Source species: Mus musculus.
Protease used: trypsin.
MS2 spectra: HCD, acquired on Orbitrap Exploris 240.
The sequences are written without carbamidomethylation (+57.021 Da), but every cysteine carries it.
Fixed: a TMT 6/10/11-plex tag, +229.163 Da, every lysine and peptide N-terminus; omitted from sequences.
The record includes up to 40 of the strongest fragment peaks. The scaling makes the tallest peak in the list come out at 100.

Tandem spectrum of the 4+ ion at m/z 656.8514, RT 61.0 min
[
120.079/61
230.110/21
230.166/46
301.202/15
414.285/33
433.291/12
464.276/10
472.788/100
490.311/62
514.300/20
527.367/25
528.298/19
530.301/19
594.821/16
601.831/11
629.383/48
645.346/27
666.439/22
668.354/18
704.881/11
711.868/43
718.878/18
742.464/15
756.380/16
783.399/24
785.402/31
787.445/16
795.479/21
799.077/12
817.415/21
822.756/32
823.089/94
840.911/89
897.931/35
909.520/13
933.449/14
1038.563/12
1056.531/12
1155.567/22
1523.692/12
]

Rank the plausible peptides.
{"AIIRENEFSFEDNAIRGGK": "99%"}

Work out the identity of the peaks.
y2 (433.291); y3 (490.311); y7^2 (472.788); y8^2 (530.301); y9^2 (594.821); y10^2 (668.354); y11^2 (711.868); y12^2 (785.402); b1 (301.202); b2 (414.285); b3 (527.367); b7^2 (528.298); b8^2 (601.831); b9^2 (645.346); b10^2 (718.878); b11^2 (783.399); b12^2 (840.911); b13^2 (897.931); b14^2 (933.449); y4-NH3 (629.383); y5-NH3 (742.464); y7-NH3^2 (464.276); b4-NH3 (666.439); b5-NH3 (795.479); b6-NH3 (909.520); b7-NH3 (1038.563); immonium F (120.079); whole tag (230.166)

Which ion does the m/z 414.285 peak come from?
The peak at m/z 414.285 is the ion b2, which here means the first 2 residues (AI), charge 1+.

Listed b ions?
b1, b2, b3, b7, b8, b9, b10, b11, b12, b13 and b14.

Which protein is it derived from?
Chromodomain-helicase-DNA-binding protein 4 (Chd4, Q6PDQ2), residues 807 to 825.

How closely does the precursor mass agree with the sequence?
The calculated m/z comes out at 656.8604, for an error of -13.7 ppm.